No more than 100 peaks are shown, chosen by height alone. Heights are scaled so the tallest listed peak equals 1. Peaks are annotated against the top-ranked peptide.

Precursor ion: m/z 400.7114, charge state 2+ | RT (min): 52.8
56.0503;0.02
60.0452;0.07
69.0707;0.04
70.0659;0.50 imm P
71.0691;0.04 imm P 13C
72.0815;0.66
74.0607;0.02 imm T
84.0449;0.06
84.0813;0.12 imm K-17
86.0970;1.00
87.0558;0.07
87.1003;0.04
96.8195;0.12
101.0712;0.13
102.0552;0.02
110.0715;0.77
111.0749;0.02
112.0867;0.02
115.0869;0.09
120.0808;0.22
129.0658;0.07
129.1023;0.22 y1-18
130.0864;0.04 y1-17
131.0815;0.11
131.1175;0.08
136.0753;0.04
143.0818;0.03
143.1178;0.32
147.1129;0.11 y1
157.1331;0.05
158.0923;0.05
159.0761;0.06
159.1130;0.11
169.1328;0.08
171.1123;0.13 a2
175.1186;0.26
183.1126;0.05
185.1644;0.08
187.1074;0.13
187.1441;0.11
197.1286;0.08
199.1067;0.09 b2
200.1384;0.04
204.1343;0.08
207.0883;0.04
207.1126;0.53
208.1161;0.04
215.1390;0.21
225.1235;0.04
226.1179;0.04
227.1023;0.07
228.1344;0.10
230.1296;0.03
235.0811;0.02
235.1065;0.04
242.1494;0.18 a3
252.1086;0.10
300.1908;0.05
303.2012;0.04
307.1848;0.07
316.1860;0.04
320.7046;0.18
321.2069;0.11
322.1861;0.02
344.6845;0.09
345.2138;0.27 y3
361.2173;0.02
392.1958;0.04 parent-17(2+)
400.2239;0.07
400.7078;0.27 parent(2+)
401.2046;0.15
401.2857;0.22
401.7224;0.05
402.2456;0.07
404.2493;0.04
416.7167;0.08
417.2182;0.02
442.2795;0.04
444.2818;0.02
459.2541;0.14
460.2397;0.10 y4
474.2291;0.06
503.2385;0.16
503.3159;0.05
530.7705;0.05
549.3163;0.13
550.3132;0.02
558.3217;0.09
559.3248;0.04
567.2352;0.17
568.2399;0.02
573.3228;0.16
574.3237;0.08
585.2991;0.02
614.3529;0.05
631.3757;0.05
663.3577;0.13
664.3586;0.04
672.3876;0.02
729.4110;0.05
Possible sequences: {"PTAADPTK": "80%"}
Precursor neutral mass: 799.408 Da

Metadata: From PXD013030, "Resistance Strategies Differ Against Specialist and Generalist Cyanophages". Sample conditions: organism: Synechococcus; treatment: cyanophage infection. enzyme=trypsin. Fragmentation was carried out by HCD, with Q Exactive as the instrument.